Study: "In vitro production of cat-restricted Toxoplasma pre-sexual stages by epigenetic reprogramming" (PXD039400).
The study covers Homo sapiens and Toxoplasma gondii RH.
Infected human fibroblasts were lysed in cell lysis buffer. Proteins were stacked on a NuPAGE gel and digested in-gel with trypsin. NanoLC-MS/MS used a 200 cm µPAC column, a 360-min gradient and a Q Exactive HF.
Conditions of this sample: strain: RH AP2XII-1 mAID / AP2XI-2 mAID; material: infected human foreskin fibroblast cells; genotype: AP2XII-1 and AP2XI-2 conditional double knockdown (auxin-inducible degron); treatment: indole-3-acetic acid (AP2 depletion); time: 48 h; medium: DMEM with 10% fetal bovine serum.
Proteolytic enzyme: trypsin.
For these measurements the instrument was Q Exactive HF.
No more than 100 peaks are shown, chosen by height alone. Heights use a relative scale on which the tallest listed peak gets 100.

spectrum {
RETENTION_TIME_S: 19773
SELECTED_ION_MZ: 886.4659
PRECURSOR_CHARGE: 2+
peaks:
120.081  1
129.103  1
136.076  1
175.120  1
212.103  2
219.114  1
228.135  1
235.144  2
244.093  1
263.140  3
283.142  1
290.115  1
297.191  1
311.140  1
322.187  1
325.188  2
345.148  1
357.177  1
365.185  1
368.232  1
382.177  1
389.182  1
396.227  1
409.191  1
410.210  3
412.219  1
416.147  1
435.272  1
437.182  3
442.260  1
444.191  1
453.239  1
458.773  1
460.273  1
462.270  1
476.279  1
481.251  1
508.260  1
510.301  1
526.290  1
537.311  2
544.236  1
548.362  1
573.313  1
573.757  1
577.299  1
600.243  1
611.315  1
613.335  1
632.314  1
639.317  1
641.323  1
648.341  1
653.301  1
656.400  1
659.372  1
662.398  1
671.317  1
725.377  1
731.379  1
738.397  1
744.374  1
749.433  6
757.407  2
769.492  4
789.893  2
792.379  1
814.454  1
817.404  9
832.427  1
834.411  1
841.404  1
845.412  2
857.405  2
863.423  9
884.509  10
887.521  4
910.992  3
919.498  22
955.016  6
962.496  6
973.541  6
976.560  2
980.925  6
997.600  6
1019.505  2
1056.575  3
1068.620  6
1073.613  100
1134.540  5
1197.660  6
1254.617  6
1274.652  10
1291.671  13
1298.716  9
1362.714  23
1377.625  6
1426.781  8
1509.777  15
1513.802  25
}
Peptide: VYFAW(diox)PNLSNLLFR - high
Chemical formula: C86H122N20O21
Matched intensity: 49%
Cleavages seen: 11 of 13
Observed mass: 1770.917 Da
Residues whose order the peaks leave open: V1-Y2, N7-L8
Peak assignments:
ion	m/z
y9	1073.613
y11	1362.714
y12	1509.777
y10	1291.671
y10-NH3	1274.652
y6	749.433
y9-NH3	1056.575
b3	410.210
b2	263.140
internal FAW(diox)	437.182
y8	976.560
y9^2+	537.311
a2	235.144
internal PNL	325.188
internal PN	212.103
y5	662.398
imm(F)	120.081
internal YFAW(diox)	600.243
b4	481.251
y2	322.187
imm(Y)	136.076
y3	435.272
internal PNLS	412.219
internal YFA	382.177
internal FA	219.114
y4	548.362
internal YF	311.140
internal NL	228.135
y1	175.120
internal AW(diox)	290.115